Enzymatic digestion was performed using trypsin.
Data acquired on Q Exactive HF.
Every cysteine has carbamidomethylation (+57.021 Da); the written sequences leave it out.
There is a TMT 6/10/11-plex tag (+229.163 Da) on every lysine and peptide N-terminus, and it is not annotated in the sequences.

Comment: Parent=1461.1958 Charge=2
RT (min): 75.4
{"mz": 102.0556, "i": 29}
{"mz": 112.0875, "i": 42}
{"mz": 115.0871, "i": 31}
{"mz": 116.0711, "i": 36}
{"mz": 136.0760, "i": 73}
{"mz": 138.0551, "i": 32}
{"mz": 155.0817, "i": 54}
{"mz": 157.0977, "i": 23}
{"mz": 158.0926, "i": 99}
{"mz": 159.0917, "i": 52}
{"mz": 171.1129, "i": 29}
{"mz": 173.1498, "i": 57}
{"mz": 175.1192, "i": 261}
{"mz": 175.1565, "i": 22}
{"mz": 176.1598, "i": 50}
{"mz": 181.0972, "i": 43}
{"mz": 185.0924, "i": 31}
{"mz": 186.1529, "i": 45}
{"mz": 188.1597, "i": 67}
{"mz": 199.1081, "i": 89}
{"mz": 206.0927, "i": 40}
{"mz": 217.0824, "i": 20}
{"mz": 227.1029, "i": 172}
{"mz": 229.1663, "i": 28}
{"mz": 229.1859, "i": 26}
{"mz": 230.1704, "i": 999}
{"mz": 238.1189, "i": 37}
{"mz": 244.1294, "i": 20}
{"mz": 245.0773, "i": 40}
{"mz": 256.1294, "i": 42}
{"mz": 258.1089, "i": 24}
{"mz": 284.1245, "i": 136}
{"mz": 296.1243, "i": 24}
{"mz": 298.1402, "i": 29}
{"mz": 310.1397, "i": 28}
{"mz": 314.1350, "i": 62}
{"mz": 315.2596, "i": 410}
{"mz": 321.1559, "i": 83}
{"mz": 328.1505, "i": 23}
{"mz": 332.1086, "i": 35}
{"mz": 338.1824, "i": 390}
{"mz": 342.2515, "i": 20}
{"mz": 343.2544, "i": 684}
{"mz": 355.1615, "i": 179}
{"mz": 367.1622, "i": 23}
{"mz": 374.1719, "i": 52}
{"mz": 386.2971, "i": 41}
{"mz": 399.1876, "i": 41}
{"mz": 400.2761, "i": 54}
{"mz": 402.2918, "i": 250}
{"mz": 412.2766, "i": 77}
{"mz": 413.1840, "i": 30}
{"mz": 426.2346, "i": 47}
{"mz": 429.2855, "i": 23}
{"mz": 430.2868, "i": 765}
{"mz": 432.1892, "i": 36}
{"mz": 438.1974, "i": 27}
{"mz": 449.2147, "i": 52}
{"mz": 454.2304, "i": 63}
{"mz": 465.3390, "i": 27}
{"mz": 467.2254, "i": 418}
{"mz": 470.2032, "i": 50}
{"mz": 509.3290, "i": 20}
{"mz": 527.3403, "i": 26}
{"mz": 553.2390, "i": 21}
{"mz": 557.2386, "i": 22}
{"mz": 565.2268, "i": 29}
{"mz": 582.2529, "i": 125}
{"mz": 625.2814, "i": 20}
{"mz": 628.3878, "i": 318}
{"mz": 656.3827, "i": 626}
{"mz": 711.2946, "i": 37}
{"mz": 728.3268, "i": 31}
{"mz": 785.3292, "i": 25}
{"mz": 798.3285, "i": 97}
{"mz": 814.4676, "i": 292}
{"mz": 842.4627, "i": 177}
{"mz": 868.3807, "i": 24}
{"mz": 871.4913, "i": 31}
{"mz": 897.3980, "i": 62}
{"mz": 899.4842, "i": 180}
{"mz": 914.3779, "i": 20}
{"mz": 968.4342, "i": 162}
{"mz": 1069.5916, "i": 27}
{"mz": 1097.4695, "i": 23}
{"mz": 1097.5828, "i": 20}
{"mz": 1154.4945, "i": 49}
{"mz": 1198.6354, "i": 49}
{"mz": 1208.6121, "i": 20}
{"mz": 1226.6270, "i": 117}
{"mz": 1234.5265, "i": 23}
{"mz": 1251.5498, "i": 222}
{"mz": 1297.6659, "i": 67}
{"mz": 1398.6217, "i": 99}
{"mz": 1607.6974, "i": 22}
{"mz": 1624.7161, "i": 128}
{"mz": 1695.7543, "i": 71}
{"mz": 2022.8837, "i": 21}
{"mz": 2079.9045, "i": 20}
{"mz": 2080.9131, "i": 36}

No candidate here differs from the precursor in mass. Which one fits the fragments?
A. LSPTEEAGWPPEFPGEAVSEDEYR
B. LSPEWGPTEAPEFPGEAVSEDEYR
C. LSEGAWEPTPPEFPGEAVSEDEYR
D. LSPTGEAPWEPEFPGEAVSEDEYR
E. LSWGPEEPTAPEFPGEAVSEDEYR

B. Ion matches (b and y): 18 for A, 25 for B, 16 for C, 18 for D and 20 for E.

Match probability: 0.99
Assignments: y1 175.1192, y2 338.1824, y3 467.2254, y4 582.2529, y5 711.2946, y6 798.3285, y7 897.3980, y8 968.4342, y9 1097.4695, y10 1154.4945, y11 1251.5498, y12 1398.6217, y14 1624.7161, y15 1695.7543, y18 2022.8837, y19 2079.9045, b1 343.2544, b2 430.2868, b3 527.3403, b4 656.3827, b5 842.4627, b6 899.4842, b8 1097.5828, b9 1226.6270, b10 1297.6659, y1-NH3 158.0926, y2-NH3 321.1559, y3-H2O 449.2147, y4-NH3 565.2268, y11-NH3 1234.5265, y14-NH3 1607.6974, b2-H2O 412.2766, b3-H2O 509.3290, b9-H2O 1208.6121, a1 315.2596, a2 402.2918, a4 628.3878, a5 814.4676, a6 871.4913, a8 1069.5916, a9 1198.6354, int GP 155.0817, int SP-CO 157.0977, int AV 171.1129, int PT-H2O 181.0972, int SP 185.0924, int PT 199.1081, int SE 217.0824, int PE 227.1029, int GPT-H2O 238.1189, int ED 245.0773, int GPT 256.1294, int GEA 258.1089, int PGE 284.1245, int SPE-H2O 296.1243, int EAP 298.1402, int PTE-H2O 310.1397, int SPE 314.1350, int PTE 328.1505, int SED 332.1086, int PGEA 355.1615, int PEF 374.1719, int PTEA 399.1876, int PEW 413.1840, int PGEAV 454.2304, int PEWG 470.2032, int PTEAPE 625.2814, imm(E) 102.0556, imm(R-NH3) 112.0875, imm(Y) 136.0760, imm(W) 159.0917, tag ion 230.1704, y19 isotope 2080.9131